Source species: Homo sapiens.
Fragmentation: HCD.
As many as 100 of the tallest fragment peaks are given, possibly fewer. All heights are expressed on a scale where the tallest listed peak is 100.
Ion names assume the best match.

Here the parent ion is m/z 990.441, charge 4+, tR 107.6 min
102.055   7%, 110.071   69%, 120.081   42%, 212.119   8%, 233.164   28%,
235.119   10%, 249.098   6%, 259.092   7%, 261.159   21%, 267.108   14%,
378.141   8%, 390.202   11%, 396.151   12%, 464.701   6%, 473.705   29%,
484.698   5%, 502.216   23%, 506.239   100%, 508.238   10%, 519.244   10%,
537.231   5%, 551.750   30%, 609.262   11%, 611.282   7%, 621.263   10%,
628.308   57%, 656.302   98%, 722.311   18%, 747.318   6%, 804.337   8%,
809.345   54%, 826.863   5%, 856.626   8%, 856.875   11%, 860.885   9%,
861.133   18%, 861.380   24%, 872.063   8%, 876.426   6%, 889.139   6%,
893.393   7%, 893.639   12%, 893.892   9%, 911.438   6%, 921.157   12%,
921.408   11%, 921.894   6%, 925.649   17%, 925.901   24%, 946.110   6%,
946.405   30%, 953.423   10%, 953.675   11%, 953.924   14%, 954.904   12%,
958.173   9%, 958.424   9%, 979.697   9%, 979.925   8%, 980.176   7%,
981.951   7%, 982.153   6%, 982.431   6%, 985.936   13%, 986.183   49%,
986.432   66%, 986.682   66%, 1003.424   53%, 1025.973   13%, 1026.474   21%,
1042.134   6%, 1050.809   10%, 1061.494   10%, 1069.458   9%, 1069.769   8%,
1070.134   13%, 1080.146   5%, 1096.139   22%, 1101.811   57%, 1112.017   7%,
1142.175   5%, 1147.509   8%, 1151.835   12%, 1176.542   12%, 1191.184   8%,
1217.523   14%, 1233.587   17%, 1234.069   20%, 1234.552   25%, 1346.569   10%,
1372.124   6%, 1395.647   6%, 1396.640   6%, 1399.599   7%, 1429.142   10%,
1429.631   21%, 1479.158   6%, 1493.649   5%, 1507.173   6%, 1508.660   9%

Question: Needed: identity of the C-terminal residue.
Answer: Methionine, i.e. M.

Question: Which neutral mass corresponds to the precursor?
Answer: 3957.735 Da, the result of (m/z minus 1.00728) times 4.

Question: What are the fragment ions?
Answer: [(102.055, "imm(E)"), (110.071, "imm(H)"), (120.081, "imm(F)"), (233.164, "a2+"), (235.119, "int. HP"), (249.098, "int. EH-H2O"), (259.092, "int. EE"), (261.159, "b2+"), (267.108, "int. EH"), (378.141, "int. EEH-H2O"), (390.202, "b3+"), (396.151, "int. EEH"), (464.701, "y8-H2O++"), (473.705, "y8++"), (502.216, "y9++"), (506.239, "y4+"), (519.244, "b4+"), (551.750, "y10++"), (609.262, "y11++"), (621.263, "y5+"), (628.308, "a5+"), (656.302, "b5+"), (722.311, "y6+"), (747.318, "y13++"), (804.337, "y14++"), (809.345, "y7+"), (911.438, "b16++"), (946.405, "y8+"), (953.675, "y35++++"), (953.924, "y35++++ 13C"), (954.904, "y17++"), (985.936, "p-H2O++++"), (986.183, "p-NH3++++"), (986.432, "p-NH3++++ 13C"), (986.682, "p-NH3++++ 13C2"), (1003.424, "y9+"), (1025.973, "b19++"), (1026.474, "b19++ 13C"), (1050.809, "b29+++"), (1061.494, "b20++"), (1101.811, "y31+++"), (1112.017, "b21++"), (1147.509, "y32+++"), (1151.835, "b32+++"), (1176.542, "b22++"), (1217.523, "y11+"), (1346.569, "y12+"), (1429.142, "b26++"), (1507.173, "b28++")]

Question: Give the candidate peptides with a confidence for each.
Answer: FLEEHPGGEEVLREQAGGDATENFEDVGHSTDAREM 0.99